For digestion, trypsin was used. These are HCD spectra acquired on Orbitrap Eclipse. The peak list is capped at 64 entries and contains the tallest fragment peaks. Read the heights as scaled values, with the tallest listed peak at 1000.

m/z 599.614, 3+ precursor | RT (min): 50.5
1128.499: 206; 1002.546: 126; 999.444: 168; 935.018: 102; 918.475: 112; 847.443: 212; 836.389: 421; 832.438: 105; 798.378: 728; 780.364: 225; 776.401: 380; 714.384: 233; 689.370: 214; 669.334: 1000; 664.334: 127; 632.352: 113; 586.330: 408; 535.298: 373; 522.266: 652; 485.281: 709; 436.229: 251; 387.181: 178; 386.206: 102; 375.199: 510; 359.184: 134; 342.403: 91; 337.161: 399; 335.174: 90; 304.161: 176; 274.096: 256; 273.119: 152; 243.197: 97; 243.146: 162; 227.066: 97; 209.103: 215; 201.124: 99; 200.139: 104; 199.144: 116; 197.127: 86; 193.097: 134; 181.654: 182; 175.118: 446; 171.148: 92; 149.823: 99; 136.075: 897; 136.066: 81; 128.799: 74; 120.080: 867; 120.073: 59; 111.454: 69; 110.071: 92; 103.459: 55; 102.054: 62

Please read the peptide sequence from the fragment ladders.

The neutral mass is 1795.820 Da for the 3+ precursor at m/z 599.614.

y-ion series, C-terminus onward, starting at 19.018 (water plus a proton):
y1 175.118: +156.100 = R
y2 304.161: +129.043 = E
y3 375.199: +71.038 = A
y4 522.266: +147.067 = F
y5 669.334: +147.068 = F
y6 798.378: +129.044 = E
From the final y ion to the whole peptide (MH+): 998.45 = a gap, not read here

We read the b series from the N-terminus, starting from a proton (1.007):
b2 209.103: +208.096 = a mass that would fit A + H
b3 337.161: +128.058 = Q
b4 436.229: +99.068 = V
b5 535.298: +99.069 = V
b6 664.334: +129.036 = E
b8 836.389: +172.055 = a mass that would fit D + G
b9 999.444: +163.055 = Y
b10 1128.499: +129.055 = E

Partial sequence: <208.096>QVVE<172.055>YEFFAER.

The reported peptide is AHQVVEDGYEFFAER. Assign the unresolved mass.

- AH: calculated 208.096, observed 208.096
- DG: calculated 172.048, observed 172.055
Peptide mass: 1795.817 Da (calculated).

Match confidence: secure, 99%
Peak annotations: 102.054 -> imm E, 110.071 -> imm H, 120.080 -> imm F, 136.075 -> imm Y, 171.148 -> internal-VV-CO, 175.118 -> y1, 199.144 -> internal-VV, 209.103 -> b2, 304.161 -> y2, 335.174 -> y5^2, 337.161 -> b3, 375.199 -> y3, 436.229 -> b4, 522.266 -> y4, 535.298 -> b5, 664.334 -> b6, 669.334 -> y5, 780.364 -> y6-H2O, 798.378 -> y6, 836.389 -> b8, 999.444 -> b9, 1128.499 -> b10